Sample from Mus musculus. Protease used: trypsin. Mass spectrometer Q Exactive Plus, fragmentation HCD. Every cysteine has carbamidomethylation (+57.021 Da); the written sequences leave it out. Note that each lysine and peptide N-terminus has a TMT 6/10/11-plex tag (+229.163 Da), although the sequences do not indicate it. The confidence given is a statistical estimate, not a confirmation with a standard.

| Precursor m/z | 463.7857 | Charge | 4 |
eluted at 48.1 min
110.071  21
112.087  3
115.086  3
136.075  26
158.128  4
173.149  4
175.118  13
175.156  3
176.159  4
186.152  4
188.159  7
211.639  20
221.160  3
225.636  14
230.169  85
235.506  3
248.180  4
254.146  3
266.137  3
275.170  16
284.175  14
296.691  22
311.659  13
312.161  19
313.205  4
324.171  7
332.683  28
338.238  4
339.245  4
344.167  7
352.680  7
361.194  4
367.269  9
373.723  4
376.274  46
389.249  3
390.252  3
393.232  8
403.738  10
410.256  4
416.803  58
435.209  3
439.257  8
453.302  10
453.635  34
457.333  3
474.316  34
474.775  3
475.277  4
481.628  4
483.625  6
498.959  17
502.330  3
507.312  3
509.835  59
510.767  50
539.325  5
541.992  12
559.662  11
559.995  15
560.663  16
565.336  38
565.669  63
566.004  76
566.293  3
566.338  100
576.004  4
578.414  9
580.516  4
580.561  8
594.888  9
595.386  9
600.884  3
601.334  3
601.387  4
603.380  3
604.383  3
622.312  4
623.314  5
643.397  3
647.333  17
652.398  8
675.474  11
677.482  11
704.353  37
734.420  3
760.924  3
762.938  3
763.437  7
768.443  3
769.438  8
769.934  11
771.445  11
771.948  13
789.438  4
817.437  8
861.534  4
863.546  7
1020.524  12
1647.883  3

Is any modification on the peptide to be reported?
Negative.

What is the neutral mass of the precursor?
The neutral mass is 1851.114 Da, from (m/z − 1.00728) × 4.

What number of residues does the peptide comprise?
10 residues.

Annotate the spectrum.
376.27: y1, 367.27: y2^2+, 416.80: y3^2+, 474.32: y4^2+, 509.84: y5^2+, 594.89: y7^2+, 652.40: y8^2+, 393.23: b1, 275.17: b2^2+, 332.68: b3^2+, 361.19: b4^2+, 1020.52: b7, 510.77: b7^2+, 643.40: y8-H2O^2+, 647.33: b3-NH3, 324.17: b3-NH3^2+, 704.35: b4-NH3, 352.68: b4-NH3^2+, 817.44: b5-NH3, 112.09: imm R-NH3, 136.08: imm Y, 230.17: intact tag, 595.39: y7^2+ 13C

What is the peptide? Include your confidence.
YRDGIADVKK [firm]

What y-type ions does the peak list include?
y1, y2, y3, y4, y5, y7 and y8.